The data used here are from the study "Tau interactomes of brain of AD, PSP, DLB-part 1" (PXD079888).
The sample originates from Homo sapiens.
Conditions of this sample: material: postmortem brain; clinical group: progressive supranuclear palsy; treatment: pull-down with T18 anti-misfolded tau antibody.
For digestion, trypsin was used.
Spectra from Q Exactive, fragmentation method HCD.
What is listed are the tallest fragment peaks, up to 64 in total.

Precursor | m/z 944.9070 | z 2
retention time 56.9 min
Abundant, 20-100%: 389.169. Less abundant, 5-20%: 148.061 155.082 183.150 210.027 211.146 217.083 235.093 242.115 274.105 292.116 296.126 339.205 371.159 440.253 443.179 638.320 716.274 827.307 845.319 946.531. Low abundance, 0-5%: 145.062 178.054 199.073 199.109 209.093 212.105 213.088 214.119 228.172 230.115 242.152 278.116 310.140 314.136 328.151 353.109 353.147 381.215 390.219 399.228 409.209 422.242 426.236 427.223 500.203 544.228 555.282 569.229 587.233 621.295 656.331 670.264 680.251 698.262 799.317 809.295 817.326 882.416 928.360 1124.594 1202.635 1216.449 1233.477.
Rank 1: ESPLQTPTEDGSEEPGSE
Estimated probability: 99%
Other candidates: -
Precursor mass error: +7.2 ppm | Intensity explained: 73% | Termini: one end was not made by the enzyme
Annotation:
- y4, 389.169
- y2, 235.093
- PG internal, 155.082
- PLQ internal, 339.205
- PGS internal, 242.115
- y4-H2O, 371.159
- b2, 217.083
- b6-H2O, 638.320
- y1, 148.061
- PTED internal, 443.179
- y3, 292.116
- PL-CO internal, 183.150
- b3-H2O, 296.126
- PLQT internal, 440.253
- y3-H2O, 274.105
- y7-H2O, 716.274
- PL internal, 211.146
- SPLQ internal, 426.236
- b2-H2O, 199.073
- b6, 656.331
- PTEDGS internal, 587.233
- y5-H2O, 500.203
- PTE-H2O internal, 310.140
- b4-H2O, 409.209
- PTE internal, 328.151
- y12, 1233.477
- a4, 399.228
- QT internal, 230.115
- b4, 427.223
- QT-H2O internal, 212.105
- b3, 314.136
- b5, 555.282
- LQ internal, 242.152
- TP internal, 199.109
- GS internal, 145.062